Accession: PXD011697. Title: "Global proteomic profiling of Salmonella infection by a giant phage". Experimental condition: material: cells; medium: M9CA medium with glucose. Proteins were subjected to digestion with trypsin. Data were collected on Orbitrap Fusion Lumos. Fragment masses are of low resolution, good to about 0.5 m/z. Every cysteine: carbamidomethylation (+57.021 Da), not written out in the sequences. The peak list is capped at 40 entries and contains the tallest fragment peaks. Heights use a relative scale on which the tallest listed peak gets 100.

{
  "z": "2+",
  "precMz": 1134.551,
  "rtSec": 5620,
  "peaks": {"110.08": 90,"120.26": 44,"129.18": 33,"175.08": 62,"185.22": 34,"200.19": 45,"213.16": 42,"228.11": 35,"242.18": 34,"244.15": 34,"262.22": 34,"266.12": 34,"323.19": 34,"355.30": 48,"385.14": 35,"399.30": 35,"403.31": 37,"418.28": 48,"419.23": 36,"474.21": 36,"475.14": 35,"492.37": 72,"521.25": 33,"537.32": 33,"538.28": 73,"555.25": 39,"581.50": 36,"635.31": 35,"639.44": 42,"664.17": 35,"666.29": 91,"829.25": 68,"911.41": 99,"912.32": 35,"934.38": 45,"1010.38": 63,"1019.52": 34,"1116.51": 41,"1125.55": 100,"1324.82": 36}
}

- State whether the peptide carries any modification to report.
  Yes, the peptide has acetylation on the N-terminus.

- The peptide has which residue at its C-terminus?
  It is arginine (R).

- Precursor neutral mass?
  A neutral mass of 2267.087 Da follows from (m/z − 1.00728) × 2.

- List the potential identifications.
  (+42.01)-STLGHQYDNSLVSNAFGFLR 0.99

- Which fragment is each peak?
  - immonium H, 110.08
- immonium F, 120.26
- y1, 175.08
- y4-H2O, 474.21
- y4, 492.37
- b5, 538.28
- y5, 639.44
- b6, 666.29
- b7, 829.25
- y8, 911.41
- y8 isotope, 912.32
- y16 2+, 934.38
- y9, 1010.38
- y18 2+, 1019.52
- prec-H2O 2+, 1125.55
- y12, 1324.82